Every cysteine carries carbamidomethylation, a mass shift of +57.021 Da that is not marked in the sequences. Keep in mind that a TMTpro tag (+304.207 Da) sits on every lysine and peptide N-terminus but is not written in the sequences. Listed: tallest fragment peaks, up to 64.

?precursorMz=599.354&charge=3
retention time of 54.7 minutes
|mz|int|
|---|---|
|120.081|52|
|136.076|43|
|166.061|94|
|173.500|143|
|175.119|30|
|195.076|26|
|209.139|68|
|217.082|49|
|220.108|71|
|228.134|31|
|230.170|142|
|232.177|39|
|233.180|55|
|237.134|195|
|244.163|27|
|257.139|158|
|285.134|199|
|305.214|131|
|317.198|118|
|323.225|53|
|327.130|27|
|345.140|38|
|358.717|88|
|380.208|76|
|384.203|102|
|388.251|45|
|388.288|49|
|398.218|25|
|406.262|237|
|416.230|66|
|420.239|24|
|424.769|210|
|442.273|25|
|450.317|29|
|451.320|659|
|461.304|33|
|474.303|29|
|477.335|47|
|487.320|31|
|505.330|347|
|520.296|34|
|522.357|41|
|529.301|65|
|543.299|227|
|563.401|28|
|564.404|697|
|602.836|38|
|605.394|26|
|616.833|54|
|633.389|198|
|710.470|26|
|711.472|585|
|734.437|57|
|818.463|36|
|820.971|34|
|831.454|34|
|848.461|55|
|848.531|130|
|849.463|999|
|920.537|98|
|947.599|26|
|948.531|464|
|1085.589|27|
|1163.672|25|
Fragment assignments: y1 +K = 451.320, y2 +L = 564.404, y3 +F = 711.472, y4 +H = 848.531, y4²⁺ = 424.769, y5 +V = 947.599, y5²⁺ = 474.303, y7 +TD = 1163.672, b1 +T = 406.262, b2 +V = 505.330, b3 +Q = 633.389, b4 +T = 734.437, b5 +D = 849.463, b6 +V = 948.531, b7 +H = 1085.589, b7²⁺ = 543.299, b8²⁺ +F = 616.833, b2-H2O = 487.320, b5-H2O = 831.454, a2 = 477.335, a3 = 605.394, a6 = 920.537, VH-CO internal = 209.139, TD internal = 217.082, VQ internal = 228.134, VH internal = 237.134, HF-CO internal = 257.139, HF internal = 285.134, QTD-H2O internal = 327.130, QTD internal = 345.140, VHF internal = 384.203, HFL internal = 398.218, imm F = 120.081, cleaved tag = 305.214
Hits:
- TVQTDVHFLK (prob. 99%)
Mods: only the fixed ones | Elemental formula: C70[13C]14H136N16[15N]4O22 | Matched intensity: 79% | Backbone bonds with an ion: 9 of 9 | From protein: Integrin subunit alpha 6 (Itga6, A0ABK0LL92) | Position in protein: 653-662 | Neutral mass: 1795.040 Da | Order not shown by the fragments: none

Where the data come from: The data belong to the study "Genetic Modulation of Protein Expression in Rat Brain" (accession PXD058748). The sample derives from Rattus norvegicus. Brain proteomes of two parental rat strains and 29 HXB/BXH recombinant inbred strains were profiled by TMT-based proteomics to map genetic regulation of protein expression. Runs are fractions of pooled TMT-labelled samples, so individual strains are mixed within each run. Recorded for this sample: material: whole brain. Protease used: trypsin. Instrument: Orbitrap Fusion (fragmentation by HCD).